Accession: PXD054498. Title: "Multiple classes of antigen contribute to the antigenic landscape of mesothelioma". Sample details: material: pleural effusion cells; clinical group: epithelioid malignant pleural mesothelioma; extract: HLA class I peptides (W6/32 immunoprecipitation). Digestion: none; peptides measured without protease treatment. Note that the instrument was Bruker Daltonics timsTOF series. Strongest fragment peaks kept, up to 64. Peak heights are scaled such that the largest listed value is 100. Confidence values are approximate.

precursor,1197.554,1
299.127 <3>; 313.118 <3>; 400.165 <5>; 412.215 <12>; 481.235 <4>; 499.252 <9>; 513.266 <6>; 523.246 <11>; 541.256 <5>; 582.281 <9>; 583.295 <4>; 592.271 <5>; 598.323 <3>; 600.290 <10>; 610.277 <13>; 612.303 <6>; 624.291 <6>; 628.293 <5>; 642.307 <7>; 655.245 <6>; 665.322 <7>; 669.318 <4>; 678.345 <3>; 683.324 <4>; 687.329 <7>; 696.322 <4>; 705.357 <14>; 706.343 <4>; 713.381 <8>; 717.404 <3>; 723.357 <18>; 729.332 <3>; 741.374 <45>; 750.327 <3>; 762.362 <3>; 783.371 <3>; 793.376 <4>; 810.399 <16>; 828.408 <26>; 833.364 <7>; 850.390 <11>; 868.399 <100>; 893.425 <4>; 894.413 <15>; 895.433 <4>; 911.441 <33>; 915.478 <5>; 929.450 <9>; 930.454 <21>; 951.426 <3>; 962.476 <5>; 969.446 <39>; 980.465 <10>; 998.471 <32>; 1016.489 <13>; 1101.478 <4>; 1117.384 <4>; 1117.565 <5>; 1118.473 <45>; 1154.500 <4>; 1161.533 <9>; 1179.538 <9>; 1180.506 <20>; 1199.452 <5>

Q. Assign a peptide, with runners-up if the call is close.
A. EVTPNSLSTSY (0.99)

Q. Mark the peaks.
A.
868.399  y8
969.446  y9
541.256  b5
628.293  b6
741.374  b7
828.408  b8
929.450  b9
1016.489  b10
850.390  y8-H2O
951.426  y9-H2O
523.246  b5-H2O
610.277  b6-H2O
723.357  b7-H2O
810.399  b8-H2O
911.441  b9-H2O
998.471  b10-H2O
513.266  a5
600.290  a6
713.381  a7
1179.538  precursor-H2O
412.215  VTPN internal
499.252  PNSLS internal